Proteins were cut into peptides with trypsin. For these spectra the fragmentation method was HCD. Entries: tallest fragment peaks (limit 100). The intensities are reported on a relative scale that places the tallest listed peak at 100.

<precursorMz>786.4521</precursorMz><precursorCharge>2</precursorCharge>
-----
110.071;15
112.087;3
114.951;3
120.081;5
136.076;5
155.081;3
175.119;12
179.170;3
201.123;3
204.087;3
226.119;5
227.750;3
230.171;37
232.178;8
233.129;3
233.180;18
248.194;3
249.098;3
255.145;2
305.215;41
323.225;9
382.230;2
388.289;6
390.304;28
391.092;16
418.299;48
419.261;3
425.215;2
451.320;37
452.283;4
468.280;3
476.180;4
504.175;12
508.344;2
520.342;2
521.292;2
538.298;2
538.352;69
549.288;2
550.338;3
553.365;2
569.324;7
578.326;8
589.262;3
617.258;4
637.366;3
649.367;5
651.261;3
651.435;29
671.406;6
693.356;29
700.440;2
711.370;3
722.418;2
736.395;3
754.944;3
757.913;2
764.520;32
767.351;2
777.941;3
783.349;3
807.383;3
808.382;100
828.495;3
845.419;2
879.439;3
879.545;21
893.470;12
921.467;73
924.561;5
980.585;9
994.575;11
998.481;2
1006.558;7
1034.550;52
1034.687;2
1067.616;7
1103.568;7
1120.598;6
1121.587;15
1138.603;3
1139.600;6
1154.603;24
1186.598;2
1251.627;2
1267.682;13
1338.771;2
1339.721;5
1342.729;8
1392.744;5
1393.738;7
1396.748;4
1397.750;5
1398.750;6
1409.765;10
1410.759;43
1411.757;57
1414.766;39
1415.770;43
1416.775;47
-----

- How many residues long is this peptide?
  Length: 8 residues.

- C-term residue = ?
  That is lysine (K).

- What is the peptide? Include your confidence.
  {"(+304.21)-IC(+57.02)DDLISK(+304.21)": "99%"}

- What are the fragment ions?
  451.32: y1 | 538.35: y2 | 651.44: y3 | 764.52: y4 | 879.55: y5 | 994.58: y6 | 1154.60: y7 | 418.30: b1 | 578.33: b2 | 693.36: b3 | 808.38: b4 | 921.47: b5 | 1034.55: b6 | 1121.59: b7 | 520.34: y2-H2O | 1103.57: b7-H2O | 390.30: a1 | 550.34: a2 | 893.47: a5 | 1006.56: a6 | 777.94: p-NH3++ | 201.12: int IS | 391.09: int C(+57.02)DD | 504.18: int C(+57.02)DDL | 305.22: intact tag

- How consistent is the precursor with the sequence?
  Against the calculated m/z of 786.4516, the error is +0.7 ppm.

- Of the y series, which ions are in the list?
  y1, y2, y3, y4, y5, y6 and y7.

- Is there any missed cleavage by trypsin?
  No site was missed.

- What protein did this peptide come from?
  Transforming acidic coiled-coil-containing protein 3 (TACC3, Q9Y6A5), residues 827 to 834.